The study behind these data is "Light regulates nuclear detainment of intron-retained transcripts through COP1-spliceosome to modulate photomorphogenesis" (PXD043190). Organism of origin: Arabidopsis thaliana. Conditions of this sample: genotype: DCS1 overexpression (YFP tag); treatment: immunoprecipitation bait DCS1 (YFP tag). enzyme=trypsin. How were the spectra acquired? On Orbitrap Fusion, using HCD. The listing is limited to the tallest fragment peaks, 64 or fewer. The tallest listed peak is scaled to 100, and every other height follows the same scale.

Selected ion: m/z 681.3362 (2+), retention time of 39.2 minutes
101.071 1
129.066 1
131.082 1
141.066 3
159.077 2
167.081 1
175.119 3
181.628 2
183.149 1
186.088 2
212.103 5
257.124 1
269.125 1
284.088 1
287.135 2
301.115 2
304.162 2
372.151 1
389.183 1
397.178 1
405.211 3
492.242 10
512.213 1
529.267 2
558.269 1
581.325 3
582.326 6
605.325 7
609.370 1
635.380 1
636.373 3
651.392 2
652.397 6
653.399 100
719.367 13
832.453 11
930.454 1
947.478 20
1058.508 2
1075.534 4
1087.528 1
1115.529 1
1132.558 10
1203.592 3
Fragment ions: 175.119 y1 | 304.162 y2 | 405.211 y3 | 492.242 y4 | 605.325 y5 | 719.367 y6 | 832.453 y7 | 947.478 y8 | 1075.534 y9 | 1132.558 y10 | 1203.592 y11 | 159.077 b2 | 287.135 b4 | 1058.508 b11 | 930.454 y8-17 | 529.267 y9-18^2 | 1115.529 y10-17 | 558.269 y10-17^2 | 141.066 b2-18 | 212.103 b3-18 | 269.125 b4-18 | 397.178 b5-18 | 512.213 b6-18 | 131.082 a2 | 129.066 int(AG) | 186.088 int(GQ) | 257.124 int(AGQ) | 301.115 int(GQD) | 372.151 int(AGQD) | 101.071 immonium Q
Assignment: GTAGQDLNLSTER
Confidence in the match: firm
Alternatives: none
Calculated monoisotopic mass: 1360.6583 Da
Precursor error: -0.3 ppm
Cleavages seen: 11 of 12
Measured neutral mass: 1360.658 Da
Residues whose order the peaks leave open: G1-T2